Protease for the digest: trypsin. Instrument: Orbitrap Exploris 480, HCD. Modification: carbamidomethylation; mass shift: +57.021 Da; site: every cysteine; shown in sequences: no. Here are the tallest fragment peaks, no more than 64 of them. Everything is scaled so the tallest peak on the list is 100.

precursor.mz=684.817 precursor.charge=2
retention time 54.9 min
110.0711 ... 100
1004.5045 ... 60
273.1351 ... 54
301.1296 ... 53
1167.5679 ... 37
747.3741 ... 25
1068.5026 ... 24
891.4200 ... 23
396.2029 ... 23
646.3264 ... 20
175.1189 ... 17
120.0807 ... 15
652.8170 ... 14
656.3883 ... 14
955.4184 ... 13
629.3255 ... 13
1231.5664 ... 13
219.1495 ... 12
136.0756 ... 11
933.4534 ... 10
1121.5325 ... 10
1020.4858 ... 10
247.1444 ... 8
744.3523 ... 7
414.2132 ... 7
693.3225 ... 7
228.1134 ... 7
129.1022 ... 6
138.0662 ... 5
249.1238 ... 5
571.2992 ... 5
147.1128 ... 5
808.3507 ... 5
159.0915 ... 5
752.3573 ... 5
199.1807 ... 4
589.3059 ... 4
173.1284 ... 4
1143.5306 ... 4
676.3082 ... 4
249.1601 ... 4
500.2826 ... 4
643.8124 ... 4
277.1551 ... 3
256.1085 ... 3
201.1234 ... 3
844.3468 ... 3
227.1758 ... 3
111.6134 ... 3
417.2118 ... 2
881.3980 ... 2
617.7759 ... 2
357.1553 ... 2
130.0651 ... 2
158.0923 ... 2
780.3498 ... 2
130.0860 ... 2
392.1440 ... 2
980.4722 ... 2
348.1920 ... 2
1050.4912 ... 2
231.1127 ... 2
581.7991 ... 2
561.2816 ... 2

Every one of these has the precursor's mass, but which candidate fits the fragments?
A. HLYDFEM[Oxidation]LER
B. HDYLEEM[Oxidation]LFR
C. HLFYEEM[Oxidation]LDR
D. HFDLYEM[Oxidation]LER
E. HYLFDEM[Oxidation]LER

Choose E, HYLFDEM[Oxidation]LER.

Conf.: 0.99
Peak assignments: y1 at 175.1189, y5 at 693.3225, y6 at 808.3507, y7 at 955.4184, y8 at 1068.5026, y9 at 1231.5664, b2 at 301.1296, b3 at 414.2132, b4 at 561.2816, b5 at 676.3082, y1-NH3 at 158.0923, y4-CH4SO at 500.2826, y5-CH4SO at 629.3255, y6-CH4SO at 744.3523, y7-CH4SO at 891.4200, y8-CH4SO at 1004.5045, y8-H2O at 1050.4912, y9-CH4SO at 1167.5679, b3-H2O at 396.2029, a2 at 273.1351, prec-CH4SO²⁺ at 652.8170, YL-CO internal at 249.1601, YL internal at 277.1551, FDE internal at 392.1440, imm(H) at 110.0711, imm(F) at 120.0807, imm(Y) at 136.0756
Likely also present: VFTSWTGGGAAASR, 2+, precursor 684.34. Ions: b2 at 247.1444, b3 at 348.1920, y7 at 589.3059, y8 at 646.3264, y9 at 747.3741, y10 at 933.4534, y11 at 1020.4858, y12 at 1121.5325